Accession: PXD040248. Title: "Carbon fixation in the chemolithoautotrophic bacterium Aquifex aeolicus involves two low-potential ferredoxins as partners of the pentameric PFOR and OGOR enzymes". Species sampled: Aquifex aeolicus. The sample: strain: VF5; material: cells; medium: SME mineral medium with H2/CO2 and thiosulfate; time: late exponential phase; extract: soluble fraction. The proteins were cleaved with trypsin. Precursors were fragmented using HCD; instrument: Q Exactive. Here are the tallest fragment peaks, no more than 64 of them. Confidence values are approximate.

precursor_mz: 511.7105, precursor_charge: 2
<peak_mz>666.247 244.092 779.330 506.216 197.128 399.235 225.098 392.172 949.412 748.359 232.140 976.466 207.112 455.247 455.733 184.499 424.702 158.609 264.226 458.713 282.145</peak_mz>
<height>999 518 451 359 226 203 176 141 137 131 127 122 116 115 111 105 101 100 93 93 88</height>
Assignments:
mz,ion
666.247,y5
244.092,b3
779.330,y6
506.216,y4
392.172,y3
232.140,y2
Ranked matches: {"GGELC(cam)NC(cam)GR": "firm, 99%"}
Elemental formula: C37H63N15O15S2 | Calculated mass: 1021.4069 Da | From protein: Transcriptional regulator (NagC/XylR family) (xylR, O67468) | Taxon: Aquifex aeolicus | Neutral mass: 1021.406 Da